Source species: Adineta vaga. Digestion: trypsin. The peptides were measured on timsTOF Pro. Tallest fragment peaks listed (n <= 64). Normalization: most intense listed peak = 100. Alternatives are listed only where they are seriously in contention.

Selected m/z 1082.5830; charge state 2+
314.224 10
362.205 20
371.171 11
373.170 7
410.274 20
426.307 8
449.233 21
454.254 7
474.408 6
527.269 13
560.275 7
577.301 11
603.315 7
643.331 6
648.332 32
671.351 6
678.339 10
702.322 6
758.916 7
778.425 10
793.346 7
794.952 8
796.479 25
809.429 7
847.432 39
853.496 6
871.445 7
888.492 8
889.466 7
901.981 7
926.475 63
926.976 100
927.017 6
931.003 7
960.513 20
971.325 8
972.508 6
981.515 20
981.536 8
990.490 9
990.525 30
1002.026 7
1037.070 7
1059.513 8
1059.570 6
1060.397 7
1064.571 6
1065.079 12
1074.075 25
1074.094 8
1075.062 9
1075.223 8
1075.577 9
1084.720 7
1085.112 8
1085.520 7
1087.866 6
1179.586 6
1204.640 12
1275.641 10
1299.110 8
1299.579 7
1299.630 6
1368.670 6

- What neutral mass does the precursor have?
  Applying (m/z − 1.00728) × 2 yields 2163.151 Da.

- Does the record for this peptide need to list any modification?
  Yes, as follows: carbamidomethylation on C5.

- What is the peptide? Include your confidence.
  AIKPC[Carbamidomethyl]ILGHDVIAQAQSGTGK
Confidence: 0.99

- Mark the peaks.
  y4 362.205 | y5 449.233 | y6 577.301 | y7 648.332 | y9 847.432 | y10 960.513 | y11 1059.570 | y14 1368.670 | y18++ 926.475 | y19++ 990.525 | b4 410.274 | b7 796.479 | b8 853.496 | b11 1204.640 | b14++ 758.916 | b17++ 901.981 | y6-NH3 560.275 | y19-H2O++ 981.515 | b19-NH3++ 972.508 | precursor-NH3++ 1074.075 | int PC[Carbamidomethyl]ILGH 678.339 | y18++ 13C 926.976

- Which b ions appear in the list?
  b4, b7, b8, b11, b14 and b17.

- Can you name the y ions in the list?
  y4, y5, y6, y7, y9, y10, y11, y14, y18 and y19.